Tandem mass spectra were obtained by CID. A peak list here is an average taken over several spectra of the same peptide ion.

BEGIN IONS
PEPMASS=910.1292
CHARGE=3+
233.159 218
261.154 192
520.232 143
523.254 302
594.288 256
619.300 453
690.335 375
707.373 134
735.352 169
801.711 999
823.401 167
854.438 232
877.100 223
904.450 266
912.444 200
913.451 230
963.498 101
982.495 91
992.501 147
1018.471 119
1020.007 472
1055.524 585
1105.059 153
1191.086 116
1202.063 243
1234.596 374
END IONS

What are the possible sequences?
FLSGDVAGGVDLKPNEFQFLAFGSGR
Conf.: secure
Also possible: none close

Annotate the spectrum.
233.159 → a2
261.154 → b2
520.232 → b5
523.254 → y5
594.288 → y6
619.300 → b6
690.335 → b7
707.373 → y7
735.352 → y13++
823.401 → y24+++
854.438 → y8
913.451 → y16++
982.495 → y9
1018.471 → b11
1020.007 → y19++
1055.524 → y20++
1105.059 → y21++
1191.086 → y23++
1234.596 → y24++